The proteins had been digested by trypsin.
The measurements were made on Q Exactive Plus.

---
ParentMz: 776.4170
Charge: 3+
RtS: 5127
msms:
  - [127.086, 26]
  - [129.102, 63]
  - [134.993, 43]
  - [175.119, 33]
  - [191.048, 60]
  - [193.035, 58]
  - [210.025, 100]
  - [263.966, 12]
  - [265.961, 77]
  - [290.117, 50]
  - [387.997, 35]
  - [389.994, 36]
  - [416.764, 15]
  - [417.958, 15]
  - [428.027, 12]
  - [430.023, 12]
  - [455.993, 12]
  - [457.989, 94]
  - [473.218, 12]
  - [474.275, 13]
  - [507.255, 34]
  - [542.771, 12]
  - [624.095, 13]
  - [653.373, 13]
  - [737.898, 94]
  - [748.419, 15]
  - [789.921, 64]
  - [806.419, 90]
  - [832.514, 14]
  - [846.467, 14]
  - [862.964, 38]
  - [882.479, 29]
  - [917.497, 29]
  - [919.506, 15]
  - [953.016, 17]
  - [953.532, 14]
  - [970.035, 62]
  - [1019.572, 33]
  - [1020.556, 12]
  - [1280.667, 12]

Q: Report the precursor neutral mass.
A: Taking the proton mass 1.00728 off the m/z and then multiplying by 3 gives 2326.229 Da.

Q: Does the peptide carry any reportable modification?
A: The answer is yes: carbamylation on the N-terminus and oxidation on M1.

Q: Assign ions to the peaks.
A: 175.119 is y1; 191.048 is b1; 290.117 is b2; 416.764 is y7(2+); 474.275 is y8(2+); 737.898 is y13(2+); 806.419 is y14(2+); 832.514 is y7; 862.964 is y15(2+); 919.506 is y16(2+); 970.035 is y17(2+); 1019.572 is y18(2+)

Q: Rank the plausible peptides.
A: (carb)-M(ox)VVTLIHPIAMDDGLRFAIR [0.85]

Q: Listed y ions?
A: y1, y7, y8, y13, y14, y15, y16, y17 and y18.

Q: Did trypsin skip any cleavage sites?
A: The missed-cleavage count is 1, with no cut after R16.

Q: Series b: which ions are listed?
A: b1 and b2.

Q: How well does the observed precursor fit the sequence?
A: The expected m/z is 776.4169, making the error +0.1 ppm.